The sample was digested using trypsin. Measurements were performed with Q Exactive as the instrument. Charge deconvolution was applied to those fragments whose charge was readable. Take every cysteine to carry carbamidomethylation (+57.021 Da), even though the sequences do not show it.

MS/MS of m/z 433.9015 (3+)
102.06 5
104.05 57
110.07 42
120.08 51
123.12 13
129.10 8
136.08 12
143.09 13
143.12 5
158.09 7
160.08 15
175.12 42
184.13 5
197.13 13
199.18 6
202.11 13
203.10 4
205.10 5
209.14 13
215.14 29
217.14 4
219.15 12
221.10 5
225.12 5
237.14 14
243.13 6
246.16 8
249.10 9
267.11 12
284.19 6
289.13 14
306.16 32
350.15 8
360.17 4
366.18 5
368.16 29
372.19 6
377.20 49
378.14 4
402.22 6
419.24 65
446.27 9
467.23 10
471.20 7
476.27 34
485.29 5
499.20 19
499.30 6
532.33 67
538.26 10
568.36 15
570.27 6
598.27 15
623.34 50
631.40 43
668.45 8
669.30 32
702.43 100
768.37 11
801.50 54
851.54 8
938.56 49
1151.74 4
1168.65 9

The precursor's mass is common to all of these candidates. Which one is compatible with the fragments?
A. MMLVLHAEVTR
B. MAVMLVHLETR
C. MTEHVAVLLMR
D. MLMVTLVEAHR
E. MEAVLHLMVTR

C = MTEHVAVLLMR.

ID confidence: 0.99
Assigned peaks:
102.06 → imm E
104.05 → imm M
110.07 → imm H
158.09 → y1-NH3
175.12 → y1
205.10 → a2
209.14 → internal-HV-CO
237.14 → internal-HV
249.10 → internal-EH-H2O
267.11 → internal-EH
289.13 → y2-NH3
306.16 → y2
350.15 → internal-TEH-H2O
366.18 → internal-EHV
368.16 → internal-TEH
402.22 → y3-NH3
419.24 → y3
467.23 → internal-TEHV
471.20 → a4
499.20 → b4
532.33 → y4
570.27 → a5
598.27 → b5
631.40 → y5
669.30 → b6
702.43 → y6
768.37 → b7
801.50 → y7
938.56 → y8
1168.65 → y10